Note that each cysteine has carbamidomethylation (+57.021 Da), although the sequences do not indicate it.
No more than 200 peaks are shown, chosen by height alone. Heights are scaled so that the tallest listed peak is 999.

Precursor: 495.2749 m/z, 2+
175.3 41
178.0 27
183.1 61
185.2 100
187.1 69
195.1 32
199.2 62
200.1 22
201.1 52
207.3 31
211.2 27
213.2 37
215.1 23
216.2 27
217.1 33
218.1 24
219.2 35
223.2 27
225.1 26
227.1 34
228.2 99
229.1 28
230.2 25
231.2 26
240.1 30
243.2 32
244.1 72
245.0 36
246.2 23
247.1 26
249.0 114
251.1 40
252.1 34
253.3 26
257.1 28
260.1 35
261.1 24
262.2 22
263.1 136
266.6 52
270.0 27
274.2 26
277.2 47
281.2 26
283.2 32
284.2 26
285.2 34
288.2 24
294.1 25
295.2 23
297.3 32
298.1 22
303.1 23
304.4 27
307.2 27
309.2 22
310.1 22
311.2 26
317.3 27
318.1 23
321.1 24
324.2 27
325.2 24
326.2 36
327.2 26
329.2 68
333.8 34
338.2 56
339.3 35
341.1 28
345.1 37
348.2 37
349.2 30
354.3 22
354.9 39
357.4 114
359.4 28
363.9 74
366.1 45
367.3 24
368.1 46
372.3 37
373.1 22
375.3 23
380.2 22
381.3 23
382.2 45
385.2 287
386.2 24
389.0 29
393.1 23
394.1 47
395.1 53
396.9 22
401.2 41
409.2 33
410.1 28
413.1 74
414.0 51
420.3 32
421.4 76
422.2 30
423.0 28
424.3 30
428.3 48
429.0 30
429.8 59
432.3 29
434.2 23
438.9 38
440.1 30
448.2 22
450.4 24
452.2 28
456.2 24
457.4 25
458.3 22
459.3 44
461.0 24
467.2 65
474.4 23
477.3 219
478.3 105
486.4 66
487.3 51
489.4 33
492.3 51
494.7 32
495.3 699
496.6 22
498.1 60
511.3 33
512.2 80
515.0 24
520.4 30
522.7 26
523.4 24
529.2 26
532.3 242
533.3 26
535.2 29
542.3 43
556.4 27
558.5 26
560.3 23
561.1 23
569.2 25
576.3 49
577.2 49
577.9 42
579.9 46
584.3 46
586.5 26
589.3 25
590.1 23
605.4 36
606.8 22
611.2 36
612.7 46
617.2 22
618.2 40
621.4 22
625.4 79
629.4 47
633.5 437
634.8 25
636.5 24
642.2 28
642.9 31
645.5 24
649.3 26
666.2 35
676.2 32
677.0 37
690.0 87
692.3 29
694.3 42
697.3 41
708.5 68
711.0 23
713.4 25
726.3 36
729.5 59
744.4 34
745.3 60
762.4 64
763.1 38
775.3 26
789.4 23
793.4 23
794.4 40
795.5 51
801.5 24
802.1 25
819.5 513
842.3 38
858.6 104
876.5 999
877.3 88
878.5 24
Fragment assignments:
385.2,y3 +PLR
532.3,y4 +F
633.5,y5 +T
819.5,y7 +GE
876.5,y8 +G
228.2,b3 +LGG
357.4,b4 +E
858.6,y8-H2O
386.2,y3 13C
533.3,y4 13C
877.3,y8 13C
Peptide candidates:
#1 LGGETFPLR - confident
Modifications: none
Formula: C45H72N12O13
Calculated monoisotopic mass: 988.5342 Da
Bonds covered: 6 of 8
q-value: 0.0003
Species: Mus musculus
Precursor neutral mass: 988.535 Da

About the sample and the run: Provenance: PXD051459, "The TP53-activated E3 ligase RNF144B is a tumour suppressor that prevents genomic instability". The biological source of the sample is Mus musculus. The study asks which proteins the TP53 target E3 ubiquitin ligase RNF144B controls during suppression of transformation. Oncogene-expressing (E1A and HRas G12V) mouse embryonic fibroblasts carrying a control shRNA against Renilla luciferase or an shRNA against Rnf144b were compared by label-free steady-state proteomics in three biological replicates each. Sample conditions: material: oncogene-expressing (E1A, HRas G12V) mouse embryonic fibroblasts; genotype: Rnf144b knockdown (shRNA); medium: DMEM with 10% FBS. The proteins were cleaved with trypsin. The measurements used Orbitrap Eclipse as the mass spectrometer and HCD for fragmentation. Fragment tolerance: 0.5 m/z.